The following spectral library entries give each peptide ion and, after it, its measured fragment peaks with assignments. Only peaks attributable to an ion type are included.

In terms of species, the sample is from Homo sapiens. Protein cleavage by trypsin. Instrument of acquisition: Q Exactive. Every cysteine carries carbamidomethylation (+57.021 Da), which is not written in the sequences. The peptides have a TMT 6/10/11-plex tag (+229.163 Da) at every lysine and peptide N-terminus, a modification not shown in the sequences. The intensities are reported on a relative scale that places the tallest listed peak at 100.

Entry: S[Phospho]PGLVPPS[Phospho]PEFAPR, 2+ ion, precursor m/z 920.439
1345.723 ... 28.1 "y13-H3PO4"
1078.566 ... 9.2 "y10-H3PO4"
979.498 ... 20.2 "y9-H3PO4"
882.447 ... 6.2 "y8-H3PO4"
785.391 ... 11.9 "y7-H3PO4"
763.393 ... 14.5 "b5"
735.400 ... 8.0 "a5"
716.371 ... 34.0 "y6"
665.416 ... 12.3 "b5-H3PO4"
664.325 ... 7.4 "b4"
636.330 ... 14.5 "a4"
566.346 ... 10.3 "b4-H3PO4"
551.243 ... 4.3 "b3"
490.276 ... 18.2 "y4"
397.168 ... 27.4 "b1"
369.174 ... 6.1 "a1"
343.209 ... 6.4 "y3"
326.182 ... 3.7 "y3-NH3"
272.171 ... 6.4 "y2"
255.144 ... 14.9 "y2-NH3"
230.170 ... 100.0 "tag ion"
175.118 ... 15.9 "y1"
120.081 ... 14.2 "immonium F"
How sure: almost certain

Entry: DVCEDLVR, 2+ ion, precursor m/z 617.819
961.447 ... 11.7 "b6"
933.454 ... 3.5 "a6"
890.437 ... 42.0 "y7"
848.363 ... 100.0 "b5"
830.357 ... 3.3 "b5-H2O"
791.368 ... 6.3 "y6"
733.338 ... 13.3 "b4"
631.341 ... 3.5 "y5"
604.294 ... 17.1 "b3"
576.302 ... 5.1 "a3"
518.191 ... 2.8 "CEDL internal"
504.176 ... 4.6 "VCED internal"
502.298 ... 11.3 "y4"
485.270 ... 3.3 "y4-NH3"
444.264 ... 19.3 "b2"
416.270 ... 11.0 "a2"
405.107 ... 18.5 "CED internal"
387.271 ... 52.6 "y3"
370.245 ... 5.0 "y3-NH3"
345.196 ... 40.2 "b1"
290.080 ... 9.1 "CE internal"
274.187 ... 5.0 "y2"
260.105 ... 5.2 "VC internal"
257.160 ... 12.7 "y2-NH3"
245.076 ... 3.6 "ED internal"
230.170 ... 44.4 "tag ion"
229.118 ... 3.6 "DL internal"
227.066 ... 3.5 "ED-H2O internal"
213.159 ... 4.3 "LV internal"
201.123 ... 5.8 "DL-CO internal"
185.165 ... 8.6 "LV-CO internal"
175.119 ... 83.1 "y1"
158.092 ... 18.7 "y1-NH3"
133.043 ... 12.5 "immonium C(cam)"
112.087 ... 8.2 "immonium R-NH3"
How sure: almost certain